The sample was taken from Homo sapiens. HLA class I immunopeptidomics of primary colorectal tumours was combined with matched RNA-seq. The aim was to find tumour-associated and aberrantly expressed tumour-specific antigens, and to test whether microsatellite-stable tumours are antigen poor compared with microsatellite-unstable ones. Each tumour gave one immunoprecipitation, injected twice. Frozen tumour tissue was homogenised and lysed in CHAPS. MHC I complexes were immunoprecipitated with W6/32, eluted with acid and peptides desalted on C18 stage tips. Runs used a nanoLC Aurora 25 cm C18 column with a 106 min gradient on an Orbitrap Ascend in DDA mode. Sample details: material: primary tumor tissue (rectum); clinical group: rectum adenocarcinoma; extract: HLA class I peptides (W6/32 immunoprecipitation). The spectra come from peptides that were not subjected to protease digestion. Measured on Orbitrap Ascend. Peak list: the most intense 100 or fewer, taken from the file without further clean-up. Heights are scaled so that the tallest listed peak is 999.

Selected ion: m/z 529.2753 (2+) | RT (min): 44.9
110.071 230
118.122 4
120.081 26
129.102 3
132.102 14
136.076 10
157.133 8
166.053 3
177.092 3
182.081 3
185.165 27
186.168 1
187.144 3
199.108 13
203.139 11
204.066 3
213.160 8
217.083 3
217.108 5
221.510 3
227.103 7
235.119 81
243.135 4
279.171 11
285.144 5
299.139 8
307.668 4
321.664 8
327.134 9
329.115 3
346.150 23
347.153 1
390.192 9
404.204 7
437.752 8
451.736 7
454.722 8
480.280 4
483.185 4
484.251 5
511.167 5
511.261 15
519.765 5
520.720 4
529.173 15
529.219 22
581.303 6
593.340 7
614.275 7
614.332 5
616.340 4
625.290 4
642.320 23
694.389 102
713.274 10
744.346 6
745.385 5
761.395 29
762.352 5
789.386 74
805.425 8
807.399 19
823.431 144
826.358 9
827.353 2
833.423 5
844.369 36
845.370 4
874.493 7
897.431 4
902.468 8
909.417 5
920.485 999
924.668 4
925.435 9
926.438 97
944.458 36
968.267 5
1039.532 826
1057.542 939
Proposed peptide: HPETRSAFL
ID confidence: confident
Mods: none
Molecular formula: C47H72N14O14
Monoisotopic mass: 1056.5352 Da
Mass error: +0.8 ppm
Explained intensity: 65%
Cleavages seen: 6 of 8
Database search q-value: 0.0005
Protein's organism: Homo sapiens
Precursor neutral mass: 1056.536 Da
Order not fixed by the main ion series: R5-A7
Fragment annotation: immonium H at 110.071; immonium F at 120.081; y1 at 132.102; internal PE-CO at 199.108; b2-H2O at 217.108; internal PE at 227.103; b2 at 235.119; y2 at 279.171; b3-H2O at 346.150; b3-H2O M+1 at 347.153; b7++ at 390.192; y8-H2O++ at 451.736; b8-H2O++ at 454.722; internal PETR at 484.251; y5 at 593.340; internal PETRSA at 642.320; y6 at 694.389; b7-NH3 at 762.352; y7-H2O at 805.425; y7 at 823.431; y8-H2O at 902.468; b8-NH3 at 909.417; y8 at 920.485; precursor at 1057.542